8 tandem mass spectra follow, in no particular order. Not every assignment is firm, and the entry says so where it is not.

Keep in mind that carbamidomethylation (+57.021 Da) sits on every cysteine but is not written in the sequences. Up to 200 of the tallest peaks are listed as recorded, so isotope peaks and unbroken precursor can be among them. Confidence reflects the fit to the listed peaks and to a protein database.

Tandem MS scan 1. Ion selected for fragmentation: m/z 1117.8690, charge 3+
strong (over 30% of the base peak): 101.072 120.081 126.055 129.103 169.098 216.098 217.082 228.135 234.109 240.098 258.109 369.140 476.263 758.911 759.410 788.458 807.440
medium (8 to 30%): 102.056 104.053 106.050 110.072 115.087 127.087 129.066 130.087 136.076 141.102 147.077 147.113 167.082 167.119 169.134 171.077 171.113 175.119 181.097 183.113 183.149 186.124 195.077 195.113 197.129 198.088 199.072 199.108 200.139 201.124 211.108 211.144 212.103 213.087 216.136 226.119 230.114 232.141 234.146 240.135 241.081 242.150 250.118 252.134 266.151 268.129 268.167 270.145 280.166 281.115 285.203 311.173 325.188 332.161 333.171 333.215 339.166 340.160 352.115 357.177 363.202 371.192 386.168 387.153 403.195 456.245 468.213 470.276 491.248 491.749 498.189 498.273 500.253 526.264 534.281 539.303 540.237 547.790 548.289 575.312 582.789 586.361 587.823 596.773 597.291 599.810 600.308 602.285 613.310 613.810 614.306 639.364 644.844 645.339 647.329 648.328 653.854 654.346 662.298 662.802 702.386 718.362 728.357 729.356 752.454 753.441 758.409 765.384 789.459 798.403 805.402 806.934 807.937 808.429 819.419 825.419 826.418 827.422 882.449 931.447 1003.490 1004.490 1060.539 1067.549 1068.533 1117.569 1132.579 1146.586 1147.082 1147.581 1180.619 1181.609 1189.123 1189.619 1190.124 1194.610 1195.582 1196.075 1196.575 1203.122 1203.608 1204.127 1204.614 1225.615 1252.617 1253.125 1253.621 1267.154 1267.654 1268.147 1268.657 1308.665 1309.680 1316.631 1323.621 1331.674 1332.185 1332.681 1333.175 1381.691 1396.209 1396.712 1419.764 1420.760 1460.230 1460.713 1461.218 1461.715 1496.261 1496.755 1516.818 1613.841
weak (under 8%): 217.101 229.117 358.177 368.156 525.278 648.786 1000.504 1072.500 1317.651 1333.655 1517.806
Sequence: KRGQS(ph)GQGAELMPVADRPSTATALQEQEVQS at M+2, probability 90%
Matched intensity: 34%; Protein match: Uncharacterized protein (NCU00521, Q7SCL6)
Peak annotations: y1 106.050 | y2 234.109 | y3 333.171 | b2 285.203 | b4 470.276 | b10(2+) 540.237 | b11(2+) 596.773 | b12(2+) 662.298 | b17(2+) 931.447 | b23(2+) 1195.582 | y2-18 216.098 | y2-17 217.082 | b5-98 539.303 | b10-98(2+) 491.248 | b11-98(2+) 547.790 | b12-98 1225.615 | b12-98(2+) 613.310 | b17-98(2+) 882.449 | b21-98(2+) 1060.539 | b23-98(2+) 1146.586 | b24-98(2+) 1203.122 | b25-98(2+) 1267.154 | b26-98(2+) 1331.674 | b28-98(2+) 1460.230 | GAE-18 internal 240.098 | GAE internal 258.109 | PVA internal 268.167 | QEV-18 internal 339.166 | QEV internal 357.177 | QEQ-18 internal 368.156 | EQE-18 internal 369.140 | LQE internal 371.192 | QEQ internal 386.168 | EQE internal 387.153 | imm(Q) 101.072 | imm(E) 102.056 | imm(M) 104.053 | y2-18 iso1 217.101 | QEV internal iso1 358.177 | b10-98(2+) iso1 491.749 | b11-98(2+) iso1 548.289 | b12-98(2+) iso1 613.810 | b12-98(2+) iso2 614.306 | b12(2+) iso1 662.802 | b23-98(2+) iso1 1147.082 | b23-98(2+) iso2 1147.581 | b23(2+) iso1 1196.075 | b23(2+) iso2 1196.575 | b25-98(2+) iso1 1267.654 | b25-98(2+) iso2 1268.147 | b25-98(2+) iso3 1268.657 | b26-98(2+) iso1 1332.185 | b26-98(2+) iso2 1332.681 | b26-98(2+) iso3 1333.175

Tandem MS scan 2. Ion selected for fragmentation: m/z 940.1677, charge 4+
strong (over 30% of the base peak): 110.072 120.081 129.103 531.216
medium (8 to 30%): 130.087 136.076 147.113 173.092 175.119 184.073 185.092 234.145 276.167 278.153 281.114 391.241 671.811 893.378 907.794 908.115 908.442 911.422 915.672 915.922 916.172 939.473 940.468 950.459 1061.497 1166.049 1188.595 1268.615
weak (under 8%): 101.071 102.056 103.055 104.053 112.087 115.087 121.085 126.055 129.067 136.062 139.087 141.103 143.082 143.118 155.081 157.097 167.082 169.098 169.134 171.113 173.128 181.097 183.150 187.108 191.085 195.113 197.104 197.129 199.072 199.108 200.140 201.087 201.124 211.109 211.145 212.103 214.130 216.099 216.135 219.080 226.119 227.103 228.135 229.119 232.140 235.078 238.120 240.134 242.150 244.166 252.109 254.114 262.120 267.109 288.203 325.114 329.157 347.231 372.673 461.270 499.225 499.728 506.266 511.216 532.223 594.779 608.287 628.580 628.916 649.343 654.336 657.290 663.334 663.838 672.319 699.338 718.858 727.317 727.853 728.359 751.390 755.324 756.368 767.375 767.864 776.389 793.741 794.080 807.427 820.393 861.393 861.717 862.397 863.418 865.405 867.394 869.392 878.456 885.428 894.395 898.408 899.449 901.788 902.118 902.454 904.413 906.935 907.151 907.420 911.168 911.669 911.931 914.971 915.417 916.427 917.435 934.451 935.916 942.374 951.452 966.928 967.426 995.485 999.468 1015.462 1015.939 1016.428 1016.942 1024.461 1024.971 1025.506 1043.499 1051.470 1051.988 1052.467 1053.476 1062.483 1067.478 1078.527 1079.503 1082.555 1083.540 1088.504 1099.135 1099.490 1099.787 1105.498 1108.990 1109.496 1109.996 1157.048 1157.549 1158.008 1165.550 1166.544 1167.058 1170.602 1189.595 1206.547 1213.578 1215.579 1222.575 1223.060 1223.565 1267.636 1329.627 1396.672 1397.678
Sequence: GRDSDGRPS(ph)SSNNNTSNGFVANINHQSSSNNNISK at M+1, probability 35%; or GRDSDGRPSS(ph)SNNNTSNGFVANINHQSSSNNNISK at M+1, probability 30%; or GRDSDGRPSSSNNNTS(ph)NGFVANINHQSSSNNNISK at M+1, probability 10%; or GRDSDGRPSSS(ph)NNNTSNGFVANINHQSSSNNNISK at M+1, probability 5%; or other, probability 20%
The doubt is over which residue is modified.
Peak annotations, assuming the first: y1 147.113 | y2 234.145 | y3 347.231 | y4 461.270 | y7 776.389 | y8 863.418 | y9 950.459 | y10 1078.527 | y11 1215.579 | y11(2+) 608.287 | y12 1329.627 | b2 214.130 | b3 329.157 | b5 531.216 | b7(2+) 372.673 | b18(2+) 942.374 | b18(3+) 628.580 | y1-18 129.103 | y1-17 130.087 | y2-18 216.135 | y10-17 1061.497 | y23-17(2+) 1222.575 | b2-17 197.104 | b7-17 727.317 | b10-98(2+) 499.225 | b18-98(2+) 893.378 | b19-98(2+) 966.928 | b22-98(2+) 1108.990 | parent-98(4+) 915.417 | imm(Q) 101.071 | imm(H) 110.072 | imm(R-17) 112.087 | imm(F) 120.081 | imm(F) iso1 121.085 | b10-98(2+) iso1 499.728 | b5 iso1 532.223 | b18(3+) iso1 628.916 | parent-98(4+) iso1 915.672 | parent-98(4+) iso2 915.922 | parent-98(4+) iso3 916.172 | b19-98(2+) iso1 967.426 | b22-98(2+) iso1 1109.496 | b22-98(2+) iso2 1109.996

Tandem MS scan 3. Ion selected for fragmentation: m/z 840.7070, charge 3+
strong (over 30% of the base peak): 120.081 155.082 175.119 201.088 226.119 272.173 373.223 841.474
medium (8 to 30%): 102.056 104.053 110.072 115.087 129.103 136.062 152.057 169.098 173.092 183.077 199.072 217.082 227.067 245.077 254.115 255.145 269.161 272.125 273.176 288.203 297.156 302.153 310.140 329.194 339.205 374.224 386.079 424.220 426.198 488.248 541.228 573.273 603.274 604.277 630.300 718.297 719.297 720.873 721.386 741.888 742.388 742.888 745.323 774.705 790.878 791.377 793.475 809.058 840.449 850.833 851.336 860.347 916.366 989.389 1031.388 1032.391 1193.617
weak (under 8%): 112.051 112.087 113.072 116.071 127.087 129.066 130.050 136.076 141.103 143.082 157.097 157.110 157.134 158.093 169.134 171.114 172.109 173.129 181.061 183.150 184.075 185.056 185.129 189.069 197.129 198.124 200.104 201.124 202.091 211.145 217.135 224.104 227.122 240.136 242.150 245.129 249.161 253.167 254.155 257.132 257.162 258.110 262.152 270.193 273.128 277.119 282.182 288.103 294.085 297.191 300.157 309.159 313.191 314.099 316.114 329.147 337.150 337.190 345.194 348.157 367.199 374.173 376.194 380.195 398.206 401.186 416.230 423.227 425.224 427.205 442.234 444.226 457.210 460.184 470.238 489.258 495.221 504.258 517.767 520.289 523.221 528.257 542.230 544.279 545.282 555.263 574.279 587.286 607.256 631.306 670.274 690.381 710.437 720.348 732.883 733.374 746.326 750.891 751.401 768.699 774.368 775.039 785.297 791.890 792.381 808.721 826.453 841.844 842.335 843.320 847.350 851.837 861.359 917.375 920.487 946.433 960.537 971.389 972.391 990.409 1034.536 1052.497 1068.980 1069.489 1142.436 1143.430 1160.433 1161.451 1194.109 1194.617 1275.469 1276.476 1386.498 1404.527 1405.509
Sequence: no peptide assigned

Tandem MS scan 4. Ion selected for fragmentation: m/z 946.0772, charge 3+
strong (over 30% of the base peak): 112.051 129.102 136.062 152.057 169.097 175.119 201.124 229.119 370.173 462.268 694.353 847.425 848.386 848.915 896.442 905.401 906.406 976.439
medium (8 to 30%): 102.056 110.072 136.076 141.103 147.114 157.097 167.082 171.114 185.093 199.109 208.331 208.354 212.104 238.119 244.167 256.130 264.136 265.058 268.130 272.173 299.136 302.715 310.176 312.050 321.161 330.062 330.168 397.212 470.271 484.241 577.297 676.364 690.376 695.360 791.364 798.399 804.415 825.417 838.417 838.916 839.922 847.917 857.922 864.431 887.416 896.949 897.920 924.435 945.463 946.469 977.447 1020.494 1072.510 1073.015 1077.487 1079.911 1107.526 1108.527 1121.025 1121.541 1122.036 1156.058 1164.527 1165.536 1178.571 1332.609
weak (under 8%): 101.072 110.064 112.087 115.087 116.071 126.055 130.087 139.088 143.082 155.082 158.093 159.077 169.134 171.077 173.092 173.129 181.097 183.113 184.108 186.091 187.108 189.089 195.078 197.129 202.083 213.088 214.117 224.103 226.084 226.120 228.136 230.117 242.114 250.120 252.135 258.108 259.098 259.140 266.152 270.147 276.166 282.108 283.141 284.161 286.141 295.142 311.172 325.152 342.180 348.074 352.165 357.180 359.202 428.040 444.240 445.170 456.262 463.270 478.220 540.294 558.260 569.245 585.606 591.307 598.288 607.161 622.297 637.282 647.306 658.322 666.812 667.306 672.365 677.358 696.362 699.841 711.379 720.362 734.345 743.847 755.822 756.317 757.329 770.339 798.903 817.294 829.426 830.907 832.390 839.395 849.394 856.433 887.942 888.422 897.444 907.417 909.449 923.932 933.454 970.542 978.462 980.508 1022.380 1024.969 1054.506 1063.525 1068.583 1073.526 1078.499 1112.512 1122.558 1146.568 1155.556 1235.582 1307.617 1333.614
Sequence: VETPS(ph)PSISRTST(ph)PASTAGGGSYSSYK at M+1, probability 30%; or VETPS(ph)PSISRTS(ph)TPASTAGGGSYSSYK at M+1, probability 15%; or VETPS(ph)PSIS(ph)RTSTPASTAGGGSYSSYK at M+1, probability 15%; or VETPS(ph)PSISRT(ph)STPASTAGGGSYSSYK at M+1, probability 10%; or other, probability 30%
The doubt is over which residue is modified.
Peak annotations, assuming the first: y1 147.114 | y2 310.176 | y3 397.212 | y3(2+) 199.109 | y4 484.241 | y5 647.306 | y6 734.345 | y7 791.364 | y8 848.386 | y9 905.401 | y10 976.439 | y11 1077.487 | y12 1164.527 | y14 1332.609 | y14(2+) 666.812 | y15(2+) 757.329 | b2 229.119 | b3 330.168 | b11 1235.582 | y1-18 129.102 | y1-17 130.087 | y19-98(2+) 923.932 | y22-98(2+) 1072.510 | y22-18(2+) 1112.512 | a2 201.124 | GGS internal 202.083 | TAG-18 internal 212.104 | TAG internal 230.117 | PAS-18 internal 238.119 | PAS internal 256.130 | PAST internal 357.180 | imm(E) 102.056 | imm(R-17) 112.087 | imm(Y) 136.076 | y8 iso1 849.394 | y9 iso1 906.406 | y9 iso2 907.417 | y19-98(2+) iso1 924.435 | y10 iso1 977.447 | y22-98(2+) iso1 1073.015 | y22-98(2+) iso2 1073.526 | y11 iso1 1078.499 | y12 iso1 1165.536 | y14 iso1 1333.614

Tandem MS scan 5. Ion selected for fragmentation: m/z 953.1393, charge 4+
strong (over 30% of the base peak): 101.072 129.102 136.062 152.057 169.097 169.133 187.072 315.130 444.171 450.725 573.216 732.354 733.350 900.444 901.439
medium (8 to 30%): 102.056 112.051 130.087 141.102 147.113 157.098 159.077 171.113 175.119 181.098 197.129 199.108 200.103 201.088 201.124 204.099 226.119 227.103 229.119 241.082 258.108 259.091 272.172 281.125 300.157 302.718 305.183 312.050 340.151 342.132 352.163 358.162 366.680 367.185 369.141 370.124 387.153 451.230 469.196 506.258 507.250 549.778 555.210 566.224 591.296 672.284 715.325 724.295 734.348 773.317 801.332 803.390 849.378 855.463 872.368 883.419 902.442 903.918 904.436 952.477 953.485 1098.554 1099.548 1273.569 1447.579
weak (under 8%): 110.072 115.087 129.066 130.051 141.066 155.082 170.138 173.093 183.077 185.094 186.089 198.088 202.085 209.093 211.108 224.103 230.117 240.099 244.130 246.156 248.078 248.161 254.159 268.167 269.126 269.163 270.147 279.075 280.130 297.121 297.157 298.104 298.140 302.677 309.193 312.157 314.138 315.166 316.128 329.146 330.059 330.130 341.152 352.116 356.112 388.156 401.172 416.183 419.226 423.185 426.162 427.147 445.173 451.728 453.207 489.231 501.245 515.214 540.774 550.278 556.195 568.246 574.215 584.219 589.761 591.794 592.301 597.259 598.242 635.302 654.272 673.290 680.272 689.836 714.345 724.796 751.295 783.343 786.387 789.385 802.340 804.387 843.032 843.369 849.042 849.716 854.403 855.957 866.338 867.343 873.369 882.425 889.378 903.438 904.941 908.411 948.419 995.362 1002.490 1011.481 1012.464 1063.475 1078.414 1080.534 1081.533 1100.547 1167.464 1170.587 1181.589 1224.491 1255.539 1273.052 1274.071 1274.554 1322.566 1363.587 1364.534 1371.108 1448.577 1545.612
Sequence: DAQEEVEAPVPEDSHNADETAGS(ph)AT(ph)PTPAPESNGTK at M+1, probability 30%; or DAQEEVEAPVPEDS(ph)HNADETAGSAT(ph)PTPAPESNGTK at M+1, probability 30%; or DAQEEVEAPVPEDSHNADET(ph)AGSAT(ph)PTPAPESNGTK at M+1, probability 25%; or other, probability 15%
The doubt is over which residue is modified.
Protein match: KH domain RNA binding protein (NCU09237, Q7SCU3)
Peak annotations, assuming the first: y1 147.113 | y2 248.161 | y3 305.183 | y4 419.226 | y5 506.258 | y6 635.302 | y7 732.354 | y7(2+) 366.680 | y8 803.390 | y9 900.444 | y9(2+) 450.725 | y10(2+) 501.245 | y11 1098.554 | y11(2+) 549.778 | b2 187.072 | b3 315.130 | b4 444.171 | b5 573.216 | b6 672.284 | b7 801.332 | b8 872.368 | y1-18 129.102 | y1-17 130.087 | y5-17 489.231 | y7-18 714.345 | y7-17 715.325 | y9-18 882.425 | y9-17 883.419 | y11-18 1080.534 | y11-18(2+) 540.774 | y12-98 1181.589 | y12-98(2+) 591.296 | b3-18 297.121 | b3-17 298.104 | b4-18 426.162 | b4-17 427.147 | b5-18 555.210 | b5-17 556.195 | b6-18 654.272 | a2 159.077 | AG internal 129.066 | AP-28 internal 141.102 | TA-18 internal 155.082 | AP internal 169.097 | PV-28 internal 169.133 | PT-28 internal 171.113 | TA internal 173.093 | PT-18 internal 181.098 | EA-18 internal 183.077 | NA internal 186.089 | PV internal 197.129 | PT internal 199.108 | AQ internal 200.103 | EA internal 201.088 | EV-28 internal 201.124 | PE-18 internal 209.093 | EV-18 internal 211.108 | PE internal 227.103 | EV internal 229.119 | QE-18 internal 240.099 | EE-18 internal 241.082 | QE internal 258.108 | EE internal 259.091 | APV internal 268.167 | TPA internal 270.147 | T(ph)P internal 279.075 | EAP-18 internal 280.130 | EAP internal 298.140 | VEA internal 300.157 | PES internal 314.138 | AQE internal 329.146 | EEV-18 internal 340.151 | PED internal 342.132 | EEV internal 358.162 | QEE-18 internal 369.141 | QEE internal 387.153 | PEDSH internal 566.224 | imm(Q) 101.072 | imm(E) 102.056 | imm(H) 110.072 | PV-28 internal iso1 170.138 | EEV-18 internal iso1 341.152 | y7(2+) iso1 367.185 | QEE internal iso1 388.156 | b4 iso1 445.173 | y9(2+) iso1 451.230 | y9(2+) iso2 451.728 | y11(2+) iso1 550.278 | b5 iso1 574.215 | y12-98(2+) iso1 591.794 | y12-98(2+) iso2 592.301 | b6 iso1 673.290 | b7 iso1 802.340 | y8 iso1 804.387 | b8 iso1 873.369 | y11-18 iso1 1081.533 | y11 iso1 1099.548 | y11 iso2 1100.547

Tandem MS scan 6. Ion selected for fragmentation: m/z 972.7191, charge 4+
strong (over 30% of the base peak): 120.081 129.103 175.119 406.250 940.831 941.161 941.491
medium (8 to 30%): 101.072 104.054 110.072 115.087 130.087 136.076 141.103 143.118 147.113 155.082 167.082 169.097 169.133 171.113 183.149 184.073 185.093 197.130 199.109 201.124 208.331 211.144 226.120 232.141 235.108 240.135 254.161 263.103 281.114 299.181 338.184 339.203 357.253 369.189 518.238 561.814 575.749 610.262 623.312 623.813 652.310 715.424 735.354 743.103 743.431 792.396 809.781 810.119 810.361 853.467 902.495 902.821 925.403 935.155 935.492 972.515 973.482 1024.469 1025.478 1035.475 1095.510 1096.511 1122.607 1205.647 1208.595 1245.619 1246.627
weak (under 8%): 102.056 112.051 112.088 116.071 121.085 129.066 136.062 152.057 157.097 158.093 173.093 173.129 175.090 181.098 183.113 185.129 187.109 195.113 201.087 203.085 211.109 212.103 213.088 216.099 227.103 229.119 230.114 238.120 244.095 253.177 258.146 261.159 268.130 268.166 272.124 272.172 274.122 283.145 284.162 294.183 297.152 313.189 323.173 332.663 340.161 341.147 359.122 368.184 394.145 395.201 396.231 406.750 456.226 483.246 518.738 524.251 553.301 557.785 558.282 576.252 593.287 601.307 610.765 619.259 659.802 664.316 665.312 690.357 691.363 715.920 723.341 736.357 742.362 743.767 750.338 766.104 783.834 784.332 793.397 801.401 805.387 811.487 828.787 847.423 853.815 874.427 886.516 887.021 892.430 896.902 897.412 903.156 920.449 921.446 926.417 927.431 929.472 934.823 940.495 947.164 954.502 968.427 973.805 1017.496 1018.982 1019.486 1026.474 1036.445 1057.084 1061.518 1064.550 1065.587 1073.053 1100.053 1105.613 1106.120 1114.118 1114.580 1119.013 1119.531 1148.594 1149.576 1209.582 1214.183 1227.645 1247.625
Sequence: AARPGLSRQNSTATKEPS(ph)VAGT(ph)PLQIAVDSAQEYGR at M+1, probability 20%; or AARPGLSRQNSTAT(ph)KEPSVAGT(ph)PLQIAVDSAQEYGR at M+1, probability 10%; or AARPGLSRQNS(ph)TATKEPSVAGT(ph)PLQIAVDSAQEYGR at M+1, probability 5%; or AARPGLS(ph)RQNS(ph)TATKEPSVAGTPLQIAVDSAQEYGR at M+1, probability 5%; or other, probability 60%
The doubt is over which residue is modified.
Peak annotations, assuming the first: y1 175.119 | y2 232.141 | y3 395.201 | y4 524.251 | y5 652.310 | y6 723.341 | y8 925.403 | y9 1024.469 | y10 1095.510 | y11 1208.595 | b3 299.181 | b4 396.231 | b9(3+) 313.189 | y1-17 158.093 | a2 115.087 | imm(Q) 101.072 | imm(E) 102.056 | imm(R-17) 112.088 | imm(Y) 136.076 | y9 iso1 1025.478 | y9 iso2 1026.474 | y10 iso1 1096.511

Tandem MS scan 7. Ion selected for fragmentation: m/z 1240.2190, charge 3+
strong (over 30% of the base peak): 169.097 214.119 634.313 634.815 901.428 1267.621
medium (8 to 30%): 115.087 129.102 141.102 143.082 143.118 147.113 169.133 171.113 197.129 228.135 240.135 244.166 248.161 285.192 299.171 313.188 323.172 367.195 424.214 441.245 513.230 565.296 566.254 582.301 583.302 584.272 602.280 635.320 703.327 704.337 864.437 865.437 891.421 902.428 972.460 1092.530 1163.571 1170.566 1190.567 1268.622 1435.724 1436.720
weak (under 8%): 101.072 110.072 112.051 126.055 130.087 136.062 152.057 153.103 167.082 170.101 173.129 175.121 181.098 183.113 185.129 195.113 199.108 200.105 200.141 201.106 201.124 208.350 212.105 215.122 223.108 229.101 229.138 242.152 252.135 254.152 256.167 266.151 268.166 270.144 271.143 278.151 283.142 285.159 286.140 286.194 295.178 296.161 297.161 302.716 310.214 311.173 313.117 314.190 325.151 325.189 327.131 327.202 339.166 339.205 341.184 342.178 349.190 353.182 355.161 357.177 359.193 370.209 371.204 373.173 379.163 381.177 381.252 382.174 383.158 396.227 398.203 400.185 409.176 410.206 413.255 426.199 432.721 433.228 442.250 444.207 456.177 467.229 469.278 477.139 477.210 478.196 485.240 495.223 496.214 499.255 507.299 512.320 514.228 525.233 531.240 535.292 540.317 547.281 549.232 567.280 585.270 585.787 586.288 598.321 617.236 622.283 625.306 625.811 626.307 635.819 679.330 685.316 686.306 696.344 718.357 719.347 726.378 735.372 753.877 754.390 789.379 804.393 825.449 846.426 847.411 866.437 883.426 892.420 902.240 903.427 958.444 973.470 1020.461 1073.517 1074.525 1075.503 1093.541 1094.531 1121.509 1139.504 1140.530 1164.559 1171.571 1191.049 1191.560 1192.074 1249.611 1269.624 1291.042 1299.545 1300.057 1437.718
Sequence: SLGDASAPATS(ph)PTPDSGS(ph)PVIAAAPAPPTAPTPNDETK at M+2, probability 25%; or SLGDASAPATS(ph)PT(ph)PDSGSPVIAAAPAPPTAPTPNDETK at M+2, probability 20%; or SLGDASAPATSPT(ph)PDSGS(ph)PVIAAAPAPPTAPTPNDETK at M+2, probability 10%; or SLGDASAPAT(ph)S(ph)PTPDSGSPVIAAAPAPPTAPTPNDETK at M+2, probability 5%; or other, probability 40%
The doubt is over which residue is modified.
Peak annotations, assuming the first: y1 147.113 | y2 248.161 | y6 703.327 | y8 901.428 | y9 972.460 | y10 1073.517 | y11 1170.566 | y11(2+) 585.787 | y12 1267.621 | y12(2+) 634.313 | y14(2+) 718.357 | y15(2+) 753.877 | b2 201.124 | b4 373.173 | b5 444.207 | b6 531.240 | b7 602.280 | y1-18 129.102 | y1-17 130.087 | y3-18 359.193 | y6-18 685.316 | y6-17 686.306 | y12-18 1249.611 | y12-18(2+) 625.306 | b2-18 183.113 | b3-18 240.135 | b4-18 355.161 | b5-18 426.199 | b6-18 513.230 | b7-18 584.272 | a2 173.129 | AAA internal 214.119 | PAT-18 internal 252.135 | IAA internal 256.167 | PAP internal 266.151 | PAT internal 270.144 | PTP-18 internal 278.151 | LGD internal 286.140 | PTP internal 296.161 | PVI internal 310.214 | AAAP internal 311.173 | PND internal 327.131 | IAAA internal 327.202 | APAT internal 341.184 | LGDA internal 357.177 | PVIA internal 381.252 | PTPN internal 410.206 | PNDE internal 456.177 | S(ph)PVI internal 477.210 | PTPND internal 525.233 | PAPPTA internal 535.292 | PPTAPT internal 565.296 | AAA internal iso1 215.122 | PTP internal iso1 297.161 | b7-18 iso1 585.270 | y11(2+) iso1 586.288 | y12-18(2+) iso1 625.811 | y12-18(2+) iso2 626.307 | y12(2+) iso1 634.815 | y12(2+) iso2 635.320 | y12(2+) iso3 635.819 | y6 iso1 704.337 | y8 iso1 902.428 | y8 iso2 903.427 | y9 iso1 973.470 | y10 iso1 1074.525 | y11 iso1 1171.571 | y12 iso1 1268.622 | y12 iso2 1269.624

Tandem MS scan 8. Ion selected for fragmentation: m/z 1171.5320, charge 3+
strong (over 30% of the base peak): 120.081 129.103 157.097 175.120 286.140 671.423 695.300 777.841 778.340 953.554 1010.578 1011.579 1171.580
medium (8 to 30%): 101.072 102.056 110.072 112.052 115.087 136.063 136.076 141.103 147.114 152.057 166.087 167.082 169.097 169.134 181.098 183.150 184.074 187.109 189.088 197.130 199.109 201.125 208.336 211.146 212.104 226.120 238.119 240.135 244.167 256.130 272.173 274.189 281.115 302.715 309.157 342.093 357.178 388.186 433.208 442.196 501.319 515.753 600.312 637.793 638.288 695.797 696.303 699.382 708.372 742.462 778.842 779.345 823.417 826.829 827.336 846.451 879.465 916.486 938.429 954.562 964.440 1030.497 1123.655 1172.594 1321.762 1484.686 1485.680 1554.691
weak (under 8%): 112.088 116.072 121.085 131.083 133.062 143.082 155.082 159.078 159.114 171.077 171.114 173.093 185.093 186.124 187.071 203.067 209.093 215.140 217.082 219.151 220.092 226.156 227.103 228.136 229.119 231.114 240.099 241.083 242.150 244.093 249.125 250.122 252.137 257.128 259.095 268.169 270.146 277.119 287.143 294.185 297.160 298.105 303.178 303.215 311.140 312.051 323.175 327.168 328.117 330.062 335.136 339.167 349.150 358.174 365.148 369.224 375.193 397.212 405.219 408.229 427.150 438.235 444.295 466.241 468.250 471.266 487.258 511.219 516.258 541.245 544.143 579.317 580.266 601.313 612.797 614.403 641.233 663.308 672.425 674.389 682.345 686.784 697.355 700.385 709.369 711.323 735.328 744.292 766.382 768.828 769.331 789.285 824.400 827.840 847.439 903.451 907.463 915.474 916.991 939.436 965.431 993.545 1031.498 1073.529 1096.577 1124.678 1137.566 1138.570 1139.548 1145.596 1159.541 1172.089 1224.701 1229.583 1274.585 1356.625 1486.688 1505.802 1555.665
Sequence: SENPRIS(ph)IEESMEPASADS(ph)PTLGPNAGLGGLVR at M+1, probability 50%; or S(ph)ENPRISIEESMEPASADS(ph)PTLGPNAGLGGLVR at M+1, probability 15%; or SENPRIS(ph)IEESMEPAS(ph)ADSPTLGPNAGLGGLVR at M+1, probability 10%; or SENPRISIEES(ph)MEPASADS(ph)PTLGPNAGLGGLVR at M+1, probability 5%; or other, probability 20%
The doubt is over which residue is modified.
Peak annotations, assuming the first: y1 175.120 | y2 274.189 | y4 444.295 | y5 501.319 | y6 614.403 | y7 671.423 | y8 742.462 | y10 953.554 | y11 1010.578 | y12 1123.655 | y13 1224.701 | y14 1321.762 | b2 217.082 | y11-17 993.545 | y16-98 1505.802 | y20-98(2+) 916.486 | b7-98 766.382 | b8-98 879.465 | b10-98 1137.566 | b11-98(2+) 612.797 | b13-98 1484.686 | a2 189.088 | GLG internal 228.136 | PAS-18 internal 238.119 | AGL internal 242.150 | PAS internal 256.130 | LGP internal 268.169 | PASA internal 327.168 | PASAD internal 442.196 | imm(E) 102.056 | imm(R-17) 112.088 | y7 iso1 672.425 | y20-98(2+) iso1 916.991 | y10 iso1 954.562 | y11 iso1 1011.579 | b10-98 iso1 1138.570 | b13-98 iso1 1485.680 | b13-98 iso2 1486.688

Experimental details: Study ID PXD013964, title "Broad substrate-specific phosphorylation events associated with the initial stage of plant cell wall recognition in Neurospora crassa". Organism: Neurospora crassa. The digest was prepared with trypsin. The mass spectrometer was Q Exactive.